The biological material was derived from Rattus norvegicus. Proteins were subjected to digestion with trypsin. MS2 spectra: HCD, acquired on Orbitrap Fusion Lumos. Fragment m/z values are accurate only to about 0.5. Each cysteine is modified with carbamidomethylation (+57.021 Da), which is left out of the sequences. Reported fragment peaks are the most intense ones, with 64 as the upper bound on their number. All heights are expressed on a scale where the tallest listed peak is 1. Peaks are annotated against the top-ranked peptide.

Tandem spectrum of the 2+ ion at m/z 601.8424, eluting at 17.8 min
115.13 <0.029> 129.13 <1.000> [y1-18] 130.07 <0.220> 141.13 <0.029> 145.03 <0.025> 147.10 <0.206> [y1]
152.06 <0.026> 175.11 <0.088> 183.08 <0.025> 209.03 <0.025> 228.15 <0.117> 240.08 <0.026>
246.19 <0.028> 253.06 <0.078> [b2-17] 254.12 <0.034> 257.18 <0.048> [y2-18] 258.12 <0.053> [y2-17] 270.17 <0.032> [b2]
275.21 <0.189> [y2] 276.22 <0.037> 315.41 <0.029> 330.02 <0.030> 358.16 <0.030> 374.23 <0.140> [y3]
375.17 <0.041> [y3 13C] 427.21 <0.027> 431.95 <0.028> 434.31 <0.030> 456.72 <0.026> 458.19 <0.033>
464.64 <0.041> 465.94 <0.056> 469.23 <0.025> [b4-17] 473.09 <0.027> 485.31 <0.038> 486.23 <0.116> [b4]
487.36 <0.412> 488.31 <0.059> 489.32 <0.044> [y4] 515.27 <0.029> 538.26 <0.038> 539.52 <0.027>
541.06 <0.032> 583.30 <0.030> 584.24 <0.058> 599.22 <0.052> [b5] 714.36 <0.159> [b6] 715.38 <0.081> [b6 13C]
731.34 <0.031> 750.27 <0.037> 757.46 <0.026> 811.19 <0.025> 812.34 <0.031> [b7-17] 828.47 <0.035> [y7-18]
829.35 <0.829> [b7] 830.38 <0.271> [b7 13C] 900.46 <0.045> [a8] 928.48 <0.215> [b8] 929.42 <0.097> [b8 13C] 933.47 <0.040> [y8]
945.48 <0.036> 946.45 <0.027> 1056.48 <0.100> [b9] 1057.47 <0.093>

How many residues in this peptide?
Residue count: 10.

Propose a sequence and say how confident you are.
{"LRSEIDS[Formyl]VKK": "90%"}

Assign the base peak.
m/z: 129.13 | Ion: y1-18 | Description: the last residue (K), charge 1+ after loss of water

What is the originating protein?
Keratin, type II cytoskeletal 1 (Krt1, Q6IMF3), residues 407 to 416; it is shared, with other genes numbering 1.

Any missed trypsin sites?
The chain stayed uncut after R2 and K9, which makes 2.

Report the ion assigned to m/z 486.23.
m/z 486.23: b4, the first 4 residues (LRSE), charge 1+.